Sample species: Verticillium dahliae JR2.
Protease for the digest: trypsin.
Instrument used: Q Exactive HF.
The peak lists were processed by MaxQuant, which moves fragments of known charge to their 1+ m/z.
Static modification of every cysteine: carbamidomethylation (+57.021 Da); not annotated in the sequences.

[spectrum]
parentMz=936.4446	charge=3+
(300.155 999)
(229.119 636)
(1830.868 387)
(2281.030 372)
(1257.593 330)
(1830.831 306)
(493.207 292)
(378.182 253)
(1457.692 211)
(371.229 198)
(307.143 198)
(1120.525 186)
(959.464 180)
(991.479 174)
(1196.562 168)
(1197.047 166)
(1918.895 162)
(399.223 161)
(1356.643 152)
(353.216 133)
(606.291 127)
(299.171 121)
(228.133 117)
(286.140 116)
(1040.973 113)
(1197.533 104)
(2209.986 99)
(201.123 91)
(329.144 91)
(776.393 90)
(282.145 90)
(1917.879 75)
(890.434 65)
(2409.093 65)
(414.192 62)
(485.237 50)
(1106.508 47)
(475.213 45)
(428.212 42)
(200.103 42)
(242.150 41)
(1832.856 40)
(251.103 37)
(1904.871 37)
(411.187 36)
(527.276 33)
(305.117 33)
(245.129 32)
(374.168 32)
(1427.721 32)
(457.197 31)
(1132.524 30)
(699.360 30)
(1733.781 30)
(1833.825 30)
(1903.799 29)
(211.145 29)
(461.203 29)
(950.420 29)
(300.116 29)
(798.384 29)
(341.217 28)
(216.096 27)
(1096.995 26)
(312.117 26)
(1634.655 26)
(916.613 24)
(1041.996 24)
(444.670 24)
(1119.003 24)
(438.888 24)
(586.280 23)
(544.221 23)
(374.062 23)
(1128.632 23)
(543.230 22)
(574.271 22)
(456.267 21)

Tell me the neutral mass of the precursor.
2806.312 Da, where the mass equals 3 times (m/z − 1.00728).

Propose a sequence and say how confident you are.
1) IDAVQAEYSPFETVHETNGLIDACK, 99%

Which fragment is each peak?
int QA (200.103), a2 (201.123), int TN (216.096), int VQ (228.133), b2 (229.119), int PF (245.129), int YS (251.103), b3-H2O (282.145), int DAV (286.140), int AVQ (299.171), b3 (300.155), y2 (307.143), int QAE (329.144), a4 (371.229), int PFE (374.168), y3 (378.182), b4 (399.223), int VQAE (428.212), int SPFE (461.203), y4 (493.207), b5 (527.276), y5 (606.291), y7 (776.393), b8 (890.434), b17++ (959.464), y9 (991.479), y18++ (1040.973), y19-NH3++ (1096.995), y10 (1120.525), y20-NH3++ (1132.524), y21-NH3++ (1196.562), y11 (1257.593), y12 (1356.643), y13 (1457.692), y16 (1830.868), b17 (1917.879), b17 isotope (1918.895), y19 (2209.986), y20 (2281.030), y21 (2409.093)

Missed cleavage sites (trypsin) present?
None present.

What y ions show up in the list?
y2, y3, y4, y5, y7, y9, y10, y11, y12, y13, y16, y18, y19, y20 and y21.